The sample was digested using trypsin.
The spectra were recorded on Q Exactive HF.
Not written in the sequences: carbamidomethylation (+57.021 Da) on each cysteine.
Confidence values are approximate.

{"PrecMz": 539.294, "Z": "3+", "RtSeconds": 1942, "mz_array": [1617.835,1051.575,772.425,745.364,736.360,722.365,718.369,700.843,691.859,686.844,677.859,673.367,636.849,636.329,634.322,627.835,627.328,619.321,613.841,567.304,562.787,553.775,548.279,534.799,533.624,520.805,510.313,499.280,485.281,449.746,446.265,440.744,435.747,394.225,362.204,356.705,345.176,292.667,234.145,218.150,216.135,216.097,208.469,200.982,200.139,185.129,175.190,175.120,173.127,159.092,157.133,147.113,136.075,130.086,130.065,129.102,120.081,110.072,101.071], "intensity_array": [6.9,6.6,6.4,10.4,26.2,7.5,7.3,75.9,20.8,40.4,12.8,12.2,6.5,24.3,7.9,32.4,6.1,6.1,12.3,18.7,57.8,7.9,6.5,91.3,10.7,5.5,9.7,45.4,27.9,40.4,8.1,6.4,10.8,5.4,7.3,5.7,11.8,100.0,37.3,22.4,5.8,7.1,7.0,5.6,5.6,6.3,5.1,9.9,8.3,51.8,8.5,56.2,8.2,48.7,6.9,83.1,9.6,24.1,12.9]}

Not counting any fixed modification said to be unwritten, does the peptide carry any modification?
None.

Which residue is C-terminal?
Lysine, written K.

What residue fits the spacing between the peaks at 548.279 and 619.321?
The peaks are 71.042 apart, matching alanine (A) with residue mass 71.037.

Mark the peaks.
147.113 y1 +K; 234.145 y2 +S; 362.204 y3 +Q; 548.279 y4 +W; 619.321 y5 +A; 292.667 b5^2; 449.746 b8^2 +VSQ; 499.280 b9^2 +V; 534.799 b10^2 +A; 627.835 b11^2 +W; 129.102 y1-H2O; 130.086 y1-NH3; 216.135 y2-H2O; 345.176 y3-NH3; 567.304 b5-NH3; 440.744 b8-H2O^2; 533.624 prec-NH3^3; 216.097 int. SQ; 101.071 imm. Q; 159.092 imm. W

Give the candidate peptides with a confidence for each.
RRGVDVSQVAWQSK
ID confidence: firm, 99%
Other contenders: none found

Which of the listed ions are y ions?
y1, y2, y3, y4 and y5.

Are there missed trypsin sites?
2, C-terminal to R1 and R2.

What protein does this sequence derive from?
Ketohexokinase (KHK, P50053), residues 78 to 91.